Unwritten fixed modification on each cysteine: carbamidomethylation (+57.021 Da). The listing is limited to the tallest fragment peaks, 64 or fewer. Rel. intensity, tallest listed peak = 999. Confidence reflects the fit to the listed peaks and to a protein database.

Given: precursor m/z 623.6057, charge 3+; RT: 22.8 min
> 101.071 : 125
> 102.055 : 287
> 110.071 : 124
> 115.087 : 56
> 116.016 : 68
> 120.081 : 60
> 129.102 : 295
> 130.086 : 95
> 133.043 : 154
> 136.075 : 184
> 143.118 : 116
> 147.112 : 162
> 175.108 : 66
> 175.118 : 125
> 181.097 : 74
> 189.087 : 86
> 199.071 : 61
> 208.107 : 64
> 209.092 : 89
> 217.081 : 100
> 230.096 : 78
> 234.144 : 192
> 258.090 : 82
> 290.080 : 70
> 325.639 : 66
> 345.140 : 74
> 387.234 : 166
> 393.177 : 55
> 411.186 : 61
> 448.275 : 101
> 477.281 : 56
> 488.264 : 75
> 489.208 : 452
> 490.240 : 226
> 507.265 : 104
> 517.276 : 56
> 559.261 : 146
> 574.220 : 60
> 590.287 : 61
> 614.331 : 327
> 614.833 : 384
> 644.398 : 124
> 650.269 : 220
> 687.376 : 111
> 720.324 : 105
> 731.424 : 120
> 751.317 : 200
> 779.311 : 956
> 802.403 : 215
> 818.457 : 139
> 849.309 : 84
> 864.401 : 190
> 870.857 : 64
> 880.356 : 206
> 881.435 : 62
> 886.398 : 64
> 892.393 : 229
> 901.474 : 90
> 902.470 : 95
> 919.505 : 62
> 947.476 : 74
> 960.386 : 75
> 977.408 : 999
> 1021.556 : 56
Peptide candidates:
1) REGFCELPCCRPCK (99%)
PTMs: only the fixed ones; Precursor error: +0.1 ppm; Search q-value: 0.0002; Source protein: Mucin-5AC-like (LOC116293413, A0A6P8HLS4); Residues: 1666-1679; Measured neutral mass: 1867.795 Da; Residues the ladder does not order: R1-F4, C10-C13
Fragment annotation:
mz,ion
977.408,y7
779.311,b6
489.208,y7(2+)
129.102,y1-18
102.055,immonium E
892.393,b7
490.240,b4
650.269,b5
880.356,y6
751.317,a6
864.401,a7
147.112,y1
133.043,immonium C(cam)
720.324,y5
130.086,y1-17
960.386,y7-17
325.639,b5(2+)
120.081,immonium F
574.220,internal PCCR
Probably co-isolated: QPTTSSPVTISK (2+, m/z 623.34): y2 234.144, y4 448.275, y6 644.398, y7 731.424, y8 818.457, y9 919.505

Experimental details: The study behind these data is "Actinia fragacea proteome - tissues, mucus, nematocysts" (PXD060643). The sample material stems from Actinia fragacea. Sample details: extract: SDT buffer protein extract, trypsin digest. The digesting enzyme was trypsin. Analysis was carried out on Q Exactive HF.